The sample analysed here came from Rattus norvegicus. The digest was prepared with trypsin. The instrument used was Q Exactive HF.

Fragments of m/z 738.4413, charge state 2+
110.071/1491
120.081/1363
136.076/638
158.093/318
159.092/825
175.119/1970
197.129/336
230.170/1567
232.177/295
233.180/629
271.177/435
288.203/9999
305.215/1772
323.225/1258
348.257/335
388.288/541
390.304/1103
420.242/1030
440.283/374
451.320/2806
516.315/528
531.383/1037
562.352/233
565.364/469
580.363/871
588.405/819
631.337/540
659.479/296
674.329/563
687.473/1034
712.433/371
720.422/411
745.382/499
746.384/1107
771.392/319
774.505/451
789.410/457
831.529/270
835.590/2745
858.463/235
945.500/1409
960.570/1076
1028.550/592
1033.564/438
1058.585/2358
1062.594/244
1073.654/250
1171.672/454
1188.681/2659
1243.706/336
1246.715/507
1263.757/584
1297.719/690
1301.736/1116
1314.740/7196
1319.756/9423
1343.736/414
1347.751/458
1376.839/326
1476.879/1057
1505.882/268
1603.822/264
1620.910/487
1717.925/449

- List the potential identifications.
  [+304.2071]-IIGVSGEIDIR, 0.99

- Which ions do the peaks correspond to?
  158.09 y1-NH3; 175.12 y1; 271.18 y2-NH3; 288.20 y2; 305.22 tag ion; 390.30 a1; 516.32 y4; 531.38 b2; 588.41 b3; 659.48 a4; 687.47 b4; 774.51 b5; 789.41 y7; 831.53 b6; 945.50 y9; 960.57 b7; 1058.59 y10; 1073.65 b8; 1188.68 b9

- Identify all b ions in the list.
  b2, b3, b4, b5, b6, b7, b8 and b9.